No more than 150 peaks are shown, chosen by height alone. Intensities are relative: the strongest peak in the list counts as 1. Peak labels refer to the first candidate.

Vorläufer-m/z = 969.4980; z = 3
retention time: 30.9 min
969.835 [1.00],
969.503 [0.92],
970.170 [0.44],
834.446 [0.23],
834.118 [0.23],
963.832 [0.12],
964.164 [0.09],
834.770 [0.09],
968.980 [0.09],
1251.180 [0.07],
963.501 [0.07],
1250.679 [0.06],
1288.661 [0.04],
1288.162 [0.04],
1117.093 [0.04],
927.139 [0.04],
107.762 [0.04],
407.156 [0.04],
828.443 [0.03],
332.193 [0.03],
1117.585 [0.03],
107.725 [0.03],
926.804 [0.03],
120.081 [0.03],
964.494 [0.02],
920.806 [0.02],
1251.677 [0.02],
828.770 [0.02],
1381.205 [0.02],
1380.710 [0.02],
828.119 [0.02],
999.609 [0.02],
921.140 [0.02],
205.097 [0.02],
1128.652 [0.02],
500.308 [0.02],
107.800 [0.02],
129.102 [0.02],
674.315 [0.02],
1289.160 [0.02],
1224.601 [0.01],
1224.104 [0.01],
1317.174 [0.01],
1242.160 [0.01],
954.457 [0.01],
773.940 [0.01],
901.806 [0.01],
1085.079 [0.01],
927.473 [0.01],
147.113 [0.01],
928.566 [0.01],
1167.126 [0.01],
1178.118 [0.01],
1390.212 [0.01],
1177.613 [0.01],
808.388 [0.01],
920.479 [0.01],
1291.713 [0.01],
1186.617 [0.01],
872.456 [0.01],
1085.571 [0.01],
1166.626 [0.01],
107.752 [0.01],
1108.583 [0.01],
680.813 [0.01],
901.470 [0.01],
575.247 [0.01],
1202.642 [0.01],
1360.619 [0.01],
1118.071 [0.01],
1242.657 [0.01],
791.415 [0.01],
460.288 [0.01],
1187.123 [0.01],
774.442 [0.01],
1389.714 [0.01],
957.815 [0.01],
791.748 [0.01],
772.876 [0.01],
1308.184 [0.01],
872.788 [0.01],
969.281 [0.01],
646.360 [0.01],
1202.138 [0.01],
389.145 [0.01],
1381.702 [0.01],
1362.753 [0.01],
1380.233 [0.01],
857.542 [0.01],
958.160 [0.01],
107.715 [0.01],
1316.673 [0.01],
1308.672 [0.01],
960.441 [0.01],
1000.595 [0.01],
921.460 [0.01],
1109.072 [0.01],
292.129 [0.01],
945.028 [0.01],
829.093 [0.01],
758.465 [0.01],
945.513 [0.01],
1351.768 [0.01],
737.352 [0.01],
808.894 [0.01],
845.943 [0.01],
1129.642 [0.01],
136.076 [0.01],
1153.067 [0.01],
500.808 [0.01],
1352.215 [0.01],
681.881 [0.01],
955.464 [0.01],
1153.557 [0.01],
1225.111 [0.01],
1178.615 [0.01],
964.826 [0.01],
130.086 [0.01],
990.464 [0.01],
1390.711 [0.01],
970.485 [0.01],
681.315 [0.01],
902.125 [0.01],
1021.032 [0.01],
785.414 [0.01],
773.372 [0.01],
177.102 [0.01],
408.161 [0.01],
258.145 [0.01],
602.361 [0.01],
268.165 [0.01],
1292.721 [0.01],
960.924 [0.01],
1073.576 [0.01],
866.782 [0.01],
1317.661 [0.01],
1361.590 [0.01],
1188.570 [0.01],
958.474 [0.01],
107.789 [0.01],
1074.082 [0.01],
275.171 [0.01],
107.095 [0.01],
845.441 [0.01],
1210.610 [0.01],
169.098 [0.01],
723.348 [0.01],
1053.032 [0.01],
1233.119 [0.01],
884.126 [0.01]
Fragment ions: y1 +K 147.113; y2 +Q 275.171; y3 +G 332.193; y4 +K 460.288; y6 +AA 602.361; y7 +R 758.465; y8 +V 857.542; y9 +A 928.566; y10 +A 999.609; y10(2+) 500.308; y11 +E 1128.652; y12 +Y 1291.713; y12(2+) 646.360; y13 +A 1362.753; y13(2+) 681.881; y15(2+) +IA 773.940; y18(2+) +RAD 945.028; y20(2+) +QE 1073.576; y21(2+) +S 1117.093; y22(2+) +V 1166.626; y23(2+) +A 1202.138; y24(2+) +P 1250.679; y25(2+) +D 1308.184; y25(3+) 872.456; y26(3+) +S 901.470; y27(2+) +G 1380.233; y27(3+) 920.479; b2 +FG 205.097; b3 +S 292.129; b4 +D 407.156; b6 +PA 575.247; b7 +V 674.315; b13 1360.619; b13(2+) 680.813; b14(2+) +I 737.352; b15(2+) +A 772.876; b16(2+) +A 808.388; b18(2+) +YE 954.457; b22(2+) 1153.067; b23(2+) +A 1188.570; b24(2+) +A 1224.104; b25(2+) +K 1288.162; b26(2+) +G 1316.673; b27(2+) +Q 1380.710; y1-H2O 129.102; y1-NH3 130.086; y2-NH3 258.145; y21-NH3(2+) 1108.583; y24-NH3(2+) 1242.160; b4-H2O 389.145; a2 177.102; p-H2O(3+) 963.501; p(3+) 969.503; internal-PA 169.098; internal-PAV 268.165; immonium F 120.081; immonium Y 136.076; b4 iso1 408.161; y10(2+) iso1 500.808; b13(2+) iso1 681.315; b15(2+) iso1 773.372; y15(2+) iso1 774.442; b16(2+) iso1 808.894; y25(3+) iso1 872.788; y26(3+) iso1 901.806; y27(3+) iso1 920.806; y27(3+) iso2 921.140; p-H2O(3+) iso1 963.832; p-H2O(3+) iso2 964.164; p-H2O(3+) iso3 964.494; p(3+) iso1 969.835; p(3+) iso2 970.170; y20(2+) iso1 1074.082; y22(2+) iso1 1167.126; y23(2+) iso1 1202.642; b24(2+) iso1 1224.601; b24(2+) iso2 1225.111; y24-NH3(2+) iso1 1242.657; y24(2+) iso1 1251.180; y24(2+) iso2 1251.677; b25(2+) iso1 1288.661; b25(2+) iso2 1289.160; y12 iso1 1292.721; b26(2+) iso1 1317.174; b27(2+) iso1 1381.205; b27(2+) iso2 1381.702
Proposed sequence: FGSDPAVSQERADIAAYEAAVRAAKGQK
Estimated confidence: 99%
Not ruled out: none in contention
Modified residues: none
Formula: C125H200N38O42
Calculated monoisotopic mass: 2905.4682 Da
Precursor mass error: +1.4 ppm
Protein: Tetratricopeptide TPR_2 repeat protein (Amuc_0544, B2UP12)
Location: 1050-1077
Stretches of unproven order: Q9-E10, R11-D13

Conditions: The sample was obtained from Akkermansia muciniphila ATCC BAA-835. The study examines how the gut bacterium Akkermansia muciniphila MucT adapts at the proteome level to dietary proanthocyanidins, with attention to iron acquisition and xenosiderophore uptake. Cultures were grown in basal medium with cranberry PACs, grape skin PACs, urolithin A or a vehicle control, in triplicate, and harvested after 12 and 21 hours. The protease used was trypsin. Mass spectrometer: Orbitrap Exploris 480. Fragmentation method: HCD.